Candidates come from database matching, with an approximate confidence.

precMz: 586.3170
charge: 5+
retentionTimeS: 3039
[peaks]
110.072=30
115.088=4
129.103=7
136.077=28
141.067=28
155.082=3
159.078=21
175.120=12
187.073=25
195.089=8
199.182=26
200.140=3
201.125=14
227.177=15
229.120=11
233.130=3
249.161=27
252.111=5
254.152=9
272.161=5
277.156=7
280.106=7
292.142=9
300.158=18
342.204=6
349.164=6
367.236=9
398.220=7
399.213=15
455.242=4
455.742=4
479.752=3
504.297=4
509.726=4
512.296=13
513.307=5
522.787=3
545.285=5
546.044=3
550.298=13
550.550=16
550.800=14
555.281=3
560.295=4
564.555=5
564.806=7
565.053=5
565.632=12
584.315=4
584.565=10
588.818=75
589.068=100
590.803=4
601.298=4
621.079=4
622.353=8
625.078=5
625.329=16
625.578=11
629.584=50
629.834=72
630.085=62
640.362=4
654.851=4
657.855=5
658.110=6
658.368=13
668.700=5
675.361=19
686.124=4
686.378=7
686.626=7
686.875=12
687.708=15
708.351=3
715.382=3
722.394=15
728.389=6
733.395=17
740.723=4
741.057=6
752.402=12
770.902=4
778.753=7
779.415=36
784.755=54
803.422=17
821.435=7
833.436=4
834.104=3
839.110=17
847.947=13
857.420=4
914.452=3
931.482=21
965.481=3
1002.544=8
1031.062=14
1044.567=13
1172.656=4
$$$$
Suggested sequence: ADIIYPGHGPVIHNAEAKIQQYISHR
Assignment confidence: very strong, 99%
Mods: none
Formula: C132H203N39O37
Monoisotopic mass: 2926.5202 Da
Mass error: +9.7 ppm
Share of listed intensity explained: 41%
Bond coverage: 21 of 25
Precursor neutral mass: 2926.549 Da
Residues whose order the peaks leave open: A1-D2, P10-I12, S24-H25
Fragment matches:
Imm-H	110.07
Imm-Y	136.08
a2	159.08
y1	175.12
b2	187.07
internal GHG	252.11
internal GPV	254.15
a3	272.16
internal PGH	292.14
b3	300.16
internal DII	342.20
internal PGHG	349.16
internal GPVI	367.24
y3	399.21
y4	512.30
y8 2+	522.79
internal PGHGPV	545.29
y14 3+	565.63
y10 2+	622.35
y17 3+	668.70
y5	675.36
y11 2+	686.88
y18 3+	687.71
y12 2+	722.39
y19 3+	733.40
y20 3+	752.40
y13-NH3 2+	770.90
y13 2+	779.42
y21 3+	784.76
y6	803.42
y22 3+	839.11
y14 2+	847.95
y7-NH3	914.45
y7	931.48
y17 2+	1002.54
y18 2+	1031.06
y8	1044.57
y9	1172.66

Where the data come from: Sample source (organism): Homo sapiens. The sample was digested using trypsin. Fragmentation technique: HCD.